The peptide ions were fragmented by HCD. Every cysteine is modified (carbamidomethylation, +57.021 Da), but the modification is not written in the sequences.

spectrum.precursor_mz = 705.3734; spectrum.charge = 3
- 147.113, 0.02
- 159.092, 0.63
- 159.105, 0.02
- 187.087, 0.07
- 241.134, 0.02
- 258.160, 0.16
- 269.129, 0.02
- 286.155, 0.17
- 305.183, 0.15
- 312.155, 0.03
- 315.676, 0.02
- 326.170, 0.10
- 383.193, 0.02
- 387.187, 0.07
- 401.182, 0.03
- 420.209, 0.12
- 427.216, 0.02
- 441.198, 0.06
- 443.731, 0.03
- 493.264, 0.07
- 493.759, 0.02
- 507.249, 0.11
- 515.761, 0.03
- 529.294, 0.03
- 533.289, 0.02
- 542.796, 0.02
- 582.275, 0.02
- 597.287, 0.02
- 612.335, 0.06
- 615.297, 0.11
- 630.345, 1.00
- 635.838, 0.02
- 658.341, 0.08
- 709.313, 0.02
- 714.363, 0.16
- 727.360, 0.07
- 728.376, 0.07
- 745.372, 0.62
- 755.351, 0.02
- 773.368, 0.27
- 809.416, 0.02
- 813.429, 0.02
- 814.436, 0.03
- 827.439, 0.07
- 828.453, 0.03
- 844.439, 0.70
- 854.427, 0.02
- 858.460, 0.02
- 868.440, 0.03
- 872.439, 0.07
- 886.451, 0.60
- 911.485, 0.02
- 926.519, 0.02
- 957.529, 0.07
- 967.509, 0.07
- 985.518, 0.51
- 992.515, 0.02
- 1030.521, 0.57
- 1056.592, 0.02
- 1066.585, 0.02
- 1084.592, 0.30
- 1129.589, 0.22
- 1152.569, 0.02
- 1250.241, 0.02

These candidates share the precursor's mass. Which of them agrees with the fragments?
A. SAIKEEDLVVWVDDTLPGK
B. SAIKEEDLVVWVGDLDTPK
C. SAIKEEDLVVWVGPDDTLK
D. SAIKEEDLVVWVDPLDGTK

Candidate D. Matching the b and y ions to the spectrum gives 20 for A, 17 for B, 17 for C and 22 for D.

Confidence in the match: 99%
Fragment matches: 147.113: y1+, 305.183: y3+, 420.209: y4+, 533.289: y5+, 630.345: y6+, 315.676: y6++, 745.372: y7+, 844.439: y8+, 1030.521: y9+, 515.761: y9++, 1129.589: y10+, 529.294: b5+, 658.341: b6+, 773.368: b7+, 387.187: b7++, 886.451: b8+, 443.731: b8++, 985.518: b9+, 493.264: b9++, 1084.592: b10+, 542.796: b10++, 635.838: b11++, 612.335: y6-H2O+, 727.360: y7-H2O+, 507.249: y9-NH3++, 755.351: b7-H2O+, 868.440: b8-H2O+, 967.509: b9-H2O+, 1066.585: b10-H2O+, 858.460: a8+, 957.529: a9+, 1056.592: a10+, 258.160: internal VW-CO, 286.155: internal VW, 312.155: internal VDP, 326.170: internal DPL, 383.193: internal PLDG, 401.182: internal WVD, 441.198: internal DPLD, 159.092: immonium W